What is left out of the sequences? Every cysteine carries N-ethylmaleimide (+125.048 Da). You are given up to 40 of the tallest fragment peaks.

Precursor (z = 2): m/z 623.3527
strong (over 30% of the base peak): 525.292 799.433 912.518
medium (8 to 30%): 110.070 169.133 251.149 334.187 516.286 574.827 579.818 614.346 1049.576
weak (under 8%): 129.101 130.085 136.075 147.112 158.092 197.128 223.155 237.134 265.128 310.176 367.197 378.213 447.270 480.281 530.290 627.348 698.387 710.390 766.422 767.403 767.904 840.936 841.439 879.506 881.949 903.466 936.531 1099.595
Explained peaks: 147.112 is y(1) +K, 310.176 is y(2) +Y, 367.197 is y(3) +G, 627.348 is y(5) +LF, 698.387 is y(6) +A, 251.149 is b(2) +HI, 879.506 is b(8), 936.531 is b(9) +G, 1099.595 is b(10) +Y, 129.101 is y(1)-H2O, 130.085 is y(1)-NH3, 223.155 is a(2), 614.346 is prec-H2O 2+, 110.070 is immonium H, 136.075 is immonium Y
Match: HISLPALFGYK, 0.85; HISLPAFLGYK, 0.15
The peaks leave doubt about the order of one residue pair.
PTMs: none | Monoisotopic mass: 1244.6917 Da | Precursor mass error: -0.7 ppm | Intensity explained: 22% | Backbone bonds with an ion: 6 of 10 | Protein match: Ferric reductase like transmembrane component-domain-containing protein (B0I71DRAFT_24534, A0A1D8NL99) | Organism: Yarrowia lipolytica | Observed mass: 1244.691 Da

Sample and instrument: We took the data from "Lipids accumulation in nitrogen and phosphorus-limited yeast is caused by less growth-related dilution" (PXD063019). The study covers Yarrowia lipolytica and Rhodotorula toruloides. Experimental condition: strain: IFO0880; material: cells; method: label-free data-dependent acquisition, Orbitrap Fusion Lumos. Digestion enzyme: trypsin. Precursor fragmentation: HCD.